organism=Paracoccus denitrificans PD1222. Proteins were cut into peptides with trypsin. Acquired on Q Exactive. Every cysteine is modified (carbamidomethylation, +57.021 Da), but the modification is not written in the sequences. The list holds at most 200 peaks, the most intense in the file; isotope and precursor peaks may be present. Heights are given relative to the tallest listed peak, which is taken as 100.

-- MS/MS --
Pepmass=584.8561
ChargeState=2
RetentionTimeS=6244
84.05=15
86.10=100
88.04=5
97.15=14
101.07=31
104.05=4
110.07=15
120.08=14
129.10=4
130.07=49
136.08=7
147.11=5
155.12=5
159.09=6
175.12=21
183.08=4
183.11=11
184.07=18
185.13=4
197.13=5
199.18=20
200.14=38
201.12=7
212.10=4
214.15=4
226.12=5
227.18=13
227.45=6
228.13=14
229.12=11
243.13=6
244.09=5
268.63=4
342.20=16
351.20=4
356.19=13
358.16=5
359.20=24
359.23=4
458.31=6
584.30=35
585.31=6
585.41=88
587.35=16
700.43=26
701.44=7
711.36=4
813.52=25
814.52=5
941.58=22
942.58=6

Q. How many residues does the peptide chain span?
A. The peptide has 10 residues.

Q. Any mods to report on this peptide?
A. No modifications to list.

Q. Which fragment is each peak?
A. 84.05 immonium E-H2O, 86.10 immonium L/I, 101.07 immonium Q, 175.12 y1, 185.13 internal-LA, 199.18 internal-IL-CO, 200.14 a2, 201.12 internal-EV-CO, 227.18 internal-IL, 228.13 b2, 229.12 internal-EV, 243.13 internal-LE, 342.20 internal-LEV, 356.19 b3, 458.31 y4, 587.35 y5, 700.43 y6, 701.44 y6+i, 813.52 y7, 814.52 y7+i, 941.58 y8, 942.58 y8+i

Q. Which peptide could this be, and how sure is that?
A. NLQILEVLAR
Estimated probability: 99%

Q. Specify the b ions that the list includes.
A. b2 and b3.